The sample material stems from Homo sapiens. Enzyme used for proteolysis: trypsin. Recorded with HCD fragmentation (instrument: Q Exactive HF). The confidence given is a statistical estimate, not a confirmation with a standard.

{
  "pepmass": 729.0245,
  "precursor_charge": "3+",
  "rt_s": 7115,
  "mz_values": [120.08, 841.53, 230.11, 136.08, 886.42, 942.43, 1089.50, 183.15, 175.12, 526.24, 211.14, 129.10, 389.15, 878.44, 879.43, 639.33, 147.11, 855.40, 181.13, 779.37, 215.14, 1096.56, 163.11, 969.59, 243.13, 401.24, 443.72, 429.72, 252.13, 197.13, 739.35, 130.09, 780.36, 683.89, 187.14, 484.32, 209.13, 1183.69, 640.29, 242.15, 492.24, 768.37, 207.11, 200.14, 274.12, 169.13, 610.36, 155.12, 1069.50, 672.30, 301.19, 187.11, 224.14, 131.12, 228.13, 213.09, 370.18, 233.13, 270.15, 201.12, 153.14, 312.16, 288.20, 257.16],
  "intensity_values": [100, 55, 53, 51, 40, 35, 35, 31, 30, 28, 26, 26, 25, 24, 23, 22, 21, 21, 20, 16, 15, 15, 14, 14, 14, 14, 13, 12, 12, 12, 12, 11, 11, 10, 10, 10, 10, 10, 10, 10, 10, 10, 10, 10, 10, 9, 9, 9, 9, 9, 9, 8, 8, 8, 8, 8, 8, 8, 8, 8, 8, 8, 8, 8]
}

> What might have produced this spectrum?
M(+15.99)LQNHVFPLFSSELGYMR
Certainty: good, 95%

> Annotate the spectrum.
y1 +R (175.12), y4 +GYM (526.24), y5 +L (639.33), y6 +E (768.37), y7 +S (855.40), y8 +S (942.43), y9 +F (1089.50), b5 (640.29), b6 +V (739.35), b6^2 (370.18), b7 +F (886.42), b7^2 (443.72), b8^2 +P (492.24), b9 +L (1096.56), b2-CH4SO (197.13), a2 (233.13), imm. F (120.08), imm. Y (136.08)

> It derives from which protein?
Importin-7 (IPO7, O95373), residues 456 to 473.